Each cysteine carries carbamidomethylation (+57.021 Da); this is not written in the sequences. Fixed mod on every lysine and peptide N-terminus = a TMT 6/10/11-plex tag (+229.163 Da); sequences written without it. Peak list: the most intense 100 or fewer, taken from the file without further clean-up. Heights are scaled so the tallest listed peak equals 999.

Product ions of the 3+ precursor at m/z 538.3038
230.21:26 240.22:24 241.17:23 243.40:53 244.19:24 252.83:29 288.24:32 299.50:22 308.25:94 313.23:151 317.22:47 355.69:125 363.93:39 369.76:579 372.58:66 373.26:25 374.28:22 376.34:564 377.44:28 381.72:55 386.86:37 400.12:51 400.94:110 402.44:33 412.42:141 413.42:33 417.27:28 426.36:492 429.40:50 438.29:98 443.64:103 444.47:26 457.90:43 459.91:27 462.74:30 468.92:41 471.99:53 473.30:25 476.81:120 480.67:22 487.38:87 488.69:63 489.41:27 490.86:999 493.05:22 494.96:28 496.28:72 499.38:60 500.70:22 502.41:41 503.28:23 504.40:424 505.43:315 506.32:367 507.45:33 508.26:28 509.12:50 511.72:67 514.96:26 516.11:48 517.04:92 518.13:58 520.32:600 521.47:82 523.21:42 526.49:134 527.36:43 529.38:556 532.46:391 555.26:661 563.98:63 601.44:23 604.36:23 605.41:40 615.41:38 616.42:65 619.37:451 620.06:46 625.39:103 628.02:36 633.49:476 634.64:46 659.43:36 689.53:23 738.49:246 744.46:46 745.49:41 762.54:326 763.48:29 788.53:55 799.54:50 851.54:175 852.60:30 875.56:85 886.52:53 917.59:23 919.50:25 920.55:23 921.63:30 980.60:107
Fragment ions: y1 376.34, y2 504.40, y3 601.44, y4 738.49, y4²⁺ 369.76, y5 851.54, y5²⁺ 426.36, b4 762.54, b5 875.56, b5²⁺ 438.29, b8²⁺ 619.37, y2-NH3 487.38, b7²⁺ or y7²⁺ 555.26, prec-H2O³⁺ 532.46, y1+i 377.44, b4+i 763.48, y5+i 852.60
Candidate sequences:
#1 CDTRLHPQK (98%)
Molecular formula: C63[13C]8H119N19[15N]2O19S
Error: -1.6 ppm
Cleavages seen: 5 of 8
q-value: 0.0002
Precursor neutral mass: 1611.890 Da
Order taken from the database: C1-R4

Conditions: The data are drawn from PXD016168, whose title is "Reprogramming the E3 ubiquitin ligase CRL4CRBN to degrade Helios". The sample was obtained from Homo sapiens. Experimental condition: run type: fraction series; strain: Jurkat; material: cells; health: T-cell acute lymphoblastic leukemia cell line; time: 4 hours; tmt channels: vehicle (DMSO) x3, ALV1 1 µM, ALV2 1 µM; fraction: 20. Protease for the digest: trypsin. Peptides were fragmented with CID and the spectra were recorded on Orbitrap Fusion Lumos. Fragment tolerance: 0.5 m/z.